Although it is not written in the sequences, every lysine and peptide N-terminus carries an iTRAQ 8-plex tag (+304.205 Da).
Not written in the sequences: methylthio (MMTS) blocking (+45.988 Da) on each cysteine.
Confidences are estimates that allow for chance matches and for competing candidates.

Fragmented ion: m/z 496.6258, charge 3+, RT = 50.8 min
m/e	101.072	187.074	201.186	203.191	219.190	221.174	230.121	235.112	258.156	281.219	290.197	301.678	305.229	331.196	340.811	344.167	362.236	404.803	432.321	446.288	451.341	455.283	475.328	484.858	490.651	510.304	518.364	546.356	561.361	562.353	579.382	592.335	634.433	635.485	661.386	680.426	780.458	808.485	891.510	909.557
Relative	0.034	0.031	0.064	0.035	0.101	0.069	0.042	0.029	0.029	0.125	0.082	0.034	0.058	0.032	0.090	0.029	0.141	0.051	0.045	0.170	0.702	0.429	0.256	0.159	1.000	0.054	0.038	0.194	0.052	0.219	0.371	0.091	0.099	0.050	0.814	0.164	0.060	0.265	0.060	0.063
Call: GLADFTQK (prob. 0.99)
Calculated monoisotopic mass: 1486.8605 Da; Error: -3.3 ppm; Explained intensity: 38%; Bonds covered: 6 of 7; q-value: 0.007; Neutral mass: 1486.856 Da; Order taken from the database: Q7-K8
Identified fragments: b4 661.386 | y2 579.382 | b2 475.328 | y2-NH3 562.353 | b3 546.356 | y3 680.426 | b1 362.236 | y2^2+ 290.197 | b6-H2O 891.510 | y2-H2O 561.361 | a3 518.364 | immonium Q 101.072

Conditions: The sample was sourced from Vitis vinifera. Experimental condition: strain: 41B embryogenic cell line; material: nuclei of embryogenic suspension cells; medium: half-strength MS medium with glycerol, maltose and naphthoxyacetic acid; extract: NaCl fraction (nucleosolic proteins); itraq mix: wild type (4 channels) and VvMSA-RNAi (4 channels). The sample was digested using trypsin. The instrument in this experiment was LTQ Orbitrap Velos.